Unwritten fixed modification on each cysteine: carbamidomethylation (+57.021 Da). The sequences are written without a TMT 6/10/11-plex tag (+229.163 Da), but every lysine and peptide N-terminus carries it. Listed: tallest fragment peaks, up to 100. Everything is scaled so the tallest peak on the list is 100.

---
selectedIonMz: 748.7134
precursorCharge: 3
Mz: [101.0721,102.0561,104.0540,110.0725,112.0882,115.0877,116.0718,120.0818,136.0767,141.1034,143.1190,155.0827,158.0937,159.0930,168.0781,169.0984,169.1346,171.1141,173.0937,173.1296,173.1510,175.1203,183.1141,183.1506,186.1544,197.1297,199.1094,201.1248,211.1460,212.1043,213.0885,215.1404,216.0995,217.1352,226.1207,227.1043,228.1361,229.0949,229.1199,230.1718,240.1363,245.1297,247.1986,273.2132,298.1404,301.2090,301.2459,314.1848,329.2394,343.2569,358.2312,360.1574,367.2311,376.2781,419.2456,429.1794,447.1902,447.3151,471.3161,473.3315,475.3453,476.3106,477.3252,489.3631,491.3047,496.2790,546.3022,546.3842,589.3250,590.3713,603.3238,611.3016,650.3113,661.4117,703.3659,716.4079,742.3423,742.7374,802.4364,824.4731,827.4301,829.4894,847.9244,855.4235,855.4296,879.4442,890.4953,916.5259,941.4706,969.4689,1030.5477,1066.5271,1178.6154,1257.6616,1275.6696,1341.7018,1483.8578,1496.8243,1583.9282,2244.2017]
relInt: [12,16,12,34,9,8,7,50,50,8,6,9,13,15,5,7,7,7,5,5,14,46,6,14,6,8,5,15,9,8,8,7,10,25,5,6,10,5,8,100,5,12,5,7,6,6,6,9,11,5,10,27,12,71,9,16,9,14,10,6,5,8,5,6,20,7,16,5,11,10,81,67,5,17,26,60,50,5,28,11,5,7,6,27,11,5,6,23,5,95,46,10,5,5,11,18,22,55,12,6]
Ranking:
* HQ(deam)DMLNPFDSLLGGGGLSR | 0.99
Precursor error: -1.1 ppm
Matched intensity: 48%
Backbone bonds with an ion: 13 of 18
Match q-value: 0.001
Source protein: ATP-dependent Clp protease ATP-binding subunit (clpC2, Q0K1F3)
Position in protein: 41-59
Taxon: Cupriavidus necator
Measured neutral mass: 2243.118 Da
Fragment matches:
whole tag 230.1718
b6 969.4689
y7 603.3238
b3 611.3016
y8 716.4079
b4 742.3423
Imm-F 120.0818
y1 175.1203
Imm-H 110.0725
int(DML) 360.1574
b5 855.4235
y10 916.5259
y6 546.3022
y1-NH3 158.0937
Imm-M 104.0540
b1 367.2311
y13 1275.6696
b7 1066.5271
int(LGG) 228.1361
int(PFDS) 447.1902
Imm-R-NH3 112.0882
y9 829.4894
b2 496.2790
y13-H2O 1257.6616
a6 941.4706
int(GGGG) 229.0949
y12 1178.6154
a5 827.4301

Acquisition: The sample was obtained from Cupriavidus necator H16. Experimental condition: strain: H16; material: cells. Protease for the digest: trypsin. The mass spectrometer used for acquisition was Q Exactive. These are deconvoluted peaks, so an ion of higher charge, the precursor included, can appear at its 1+ m/z.